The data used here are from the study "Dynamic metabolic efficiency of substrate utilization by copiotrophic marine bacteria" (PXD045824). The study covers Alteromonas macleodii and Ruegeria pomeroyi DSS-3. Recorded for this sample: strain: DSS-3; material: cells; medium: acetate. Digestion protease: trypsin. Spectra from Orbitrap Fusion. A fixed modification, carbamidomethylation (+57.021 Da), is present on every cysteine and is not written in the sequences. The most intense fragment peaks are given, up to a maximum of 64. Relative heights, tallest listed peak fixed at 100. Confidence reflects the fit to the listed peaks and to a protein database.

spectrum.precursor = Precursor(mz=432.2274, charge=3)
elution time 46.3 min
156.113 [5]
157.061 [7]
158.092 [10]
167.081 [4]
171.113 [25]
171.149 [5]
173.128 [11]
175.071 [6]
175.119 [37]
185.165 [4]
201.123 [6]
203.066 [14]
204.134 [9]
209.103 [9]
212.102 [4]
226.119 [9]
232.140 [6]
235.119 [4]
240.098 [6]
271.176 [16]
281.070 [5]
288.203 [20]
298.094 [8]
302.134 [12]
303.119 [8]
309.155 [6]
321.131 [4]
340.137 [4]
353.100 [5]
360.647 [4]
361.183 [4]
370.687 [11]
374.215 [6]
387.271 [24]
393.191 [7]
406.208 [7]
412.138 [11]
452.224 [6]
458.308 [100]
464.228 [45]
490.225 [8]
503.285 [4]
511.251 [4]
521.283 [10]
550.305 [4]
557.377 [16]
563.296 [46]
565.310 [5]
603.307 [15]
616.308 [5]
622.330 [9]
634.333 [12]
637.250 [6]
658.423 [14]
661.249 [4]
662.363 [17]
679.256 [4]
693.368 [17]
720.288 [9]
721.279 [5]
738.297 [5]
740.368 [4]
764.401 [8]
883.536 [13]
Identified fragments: 175.119: y1 | 288.203: y2 | 387.271: y3 | 458.308: y4 | 557.377: y5 | 658.423: y6 | 883.536: y8 | 412.138: b3 | 637.250: b5 | 738.297: b6 | 158.092: y1-NH3 | 271.176: y2-NH3 | 720.288: b6-H2O | 360.647: b6-H2O++
ID: NCHPQTVAVIR [99%]
Modified residues: only the fixed ones | Monoisotopic mass: 1293.6612 Da | Precursor mass error: -0.6 ppm | Explained intensity: 39% | Cleavages seen: 7 of 10 | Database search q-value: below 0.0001 | Organism: Ruegeria pomeroyi | Observed mass: 1293.660 Da
Another precursor seems to contribute: EQEVAHLEEGR, 3+, precursor 432.88. Ions: 232.140: y2 | 361.183: y3 | 490.225: y4 | 603.307: y5 | 740.368: y6